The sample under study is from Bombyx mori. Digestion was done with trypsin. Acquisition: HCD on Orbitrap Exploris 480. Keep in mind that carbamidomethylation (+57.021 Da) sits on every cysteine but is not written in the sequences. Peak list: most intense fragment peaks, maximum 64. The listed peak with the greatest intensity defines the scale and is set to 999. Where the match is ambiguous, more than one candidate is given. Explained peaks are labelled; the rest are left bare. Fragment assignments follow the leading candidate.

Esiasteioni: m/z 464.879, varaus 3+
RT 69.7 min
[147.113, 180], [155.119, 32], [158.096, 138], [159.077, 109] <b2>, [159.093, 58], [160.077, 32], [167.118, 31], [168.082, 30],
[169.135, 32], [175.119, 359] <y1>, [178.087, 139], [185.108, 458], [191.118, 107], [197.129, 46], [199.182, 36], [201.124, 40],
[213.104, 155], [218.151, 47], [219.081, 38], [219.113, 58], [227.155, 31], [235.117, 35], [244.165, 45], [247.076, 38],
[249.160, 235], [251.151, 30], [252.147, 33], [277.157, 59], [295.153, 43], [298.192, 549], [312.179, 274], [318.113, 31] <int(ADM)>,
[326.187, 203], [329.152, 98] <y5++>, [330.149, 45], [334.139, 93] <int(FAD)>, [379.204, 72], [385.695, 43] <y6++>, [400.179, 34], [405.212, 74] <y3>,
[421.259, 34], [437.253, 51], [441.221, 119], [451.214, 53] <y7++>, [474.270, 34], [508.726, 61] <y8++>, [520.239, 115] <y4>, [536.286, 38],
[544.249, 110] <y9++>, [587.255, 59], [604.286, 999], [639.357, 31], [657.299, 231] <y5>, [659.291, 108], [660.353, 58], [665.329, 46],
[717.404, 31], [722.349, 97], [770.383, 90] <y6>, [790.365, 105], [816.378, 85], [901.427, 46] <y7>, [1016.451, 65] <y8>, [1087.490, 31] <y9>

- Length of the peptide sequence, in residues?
  Its length is 12 residues.

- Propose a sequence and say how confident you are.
  SAFADMLHDTER
Estimated confidence: confident

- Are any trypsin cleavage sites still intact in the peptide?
  None present.

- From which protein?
  Protein arginine N-methyltransferase domain-containing protein (A0A8R2APN2), residues 112 to 123.